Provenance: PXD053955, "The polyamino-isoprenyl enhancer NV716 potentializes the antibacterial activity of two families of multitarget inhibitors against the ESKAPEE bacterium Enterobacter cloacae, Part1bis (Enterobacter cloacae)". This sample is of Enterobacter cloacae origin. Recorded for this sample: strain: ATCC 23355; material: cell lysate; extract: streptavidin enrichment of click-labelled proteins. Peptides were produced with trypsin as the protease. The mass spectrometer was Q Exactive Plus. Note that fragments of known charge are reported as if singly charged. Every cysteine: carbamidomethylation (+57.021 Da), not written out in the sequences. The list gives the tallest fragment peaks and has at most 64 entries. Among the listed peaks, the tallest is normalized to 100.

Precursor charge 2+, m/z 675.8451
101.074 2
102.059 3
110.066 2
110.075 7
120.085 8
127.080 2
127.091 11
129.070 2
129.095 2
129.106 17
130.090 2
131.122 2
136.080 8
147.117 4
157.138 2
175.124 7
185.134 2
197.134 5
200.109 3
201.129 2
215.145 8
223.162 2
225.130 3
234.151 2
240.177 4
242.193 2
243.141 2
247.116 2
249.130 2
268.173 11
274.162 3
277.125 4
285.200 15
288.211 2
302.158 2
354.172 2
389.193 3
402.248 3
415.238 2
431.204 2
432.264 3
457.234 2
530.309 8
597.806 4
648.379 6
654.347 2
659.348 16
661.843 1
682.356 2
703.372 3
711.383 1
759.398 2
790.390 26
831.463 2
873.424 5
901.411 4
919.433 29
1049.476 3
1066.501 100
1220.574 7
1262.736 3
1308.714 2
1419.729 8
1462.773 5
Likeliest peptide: IK[Carbamyl]FEMEQNLR (prob. 70%); alternatively [Carbamyl]-IKFEMEQNLR (prob. 20%)
These differ only in where the modification sits.
Source protein: Keratin, type I cytoskeletal 9 (KRT9, P35527)
Protein's organism: Homo sapiens
Observed mass: 1349.676 Da
Fragment ions for the leading candidate: 402.25: y_3; 530.31: y_4; 659.35: y_5; 790.39: y_6; 919.43: y_7; 1066.50: y_8; 432.26: b_3; 1049.48: y_8-17; 1220.57: y_9-17; 415.24: b_3-17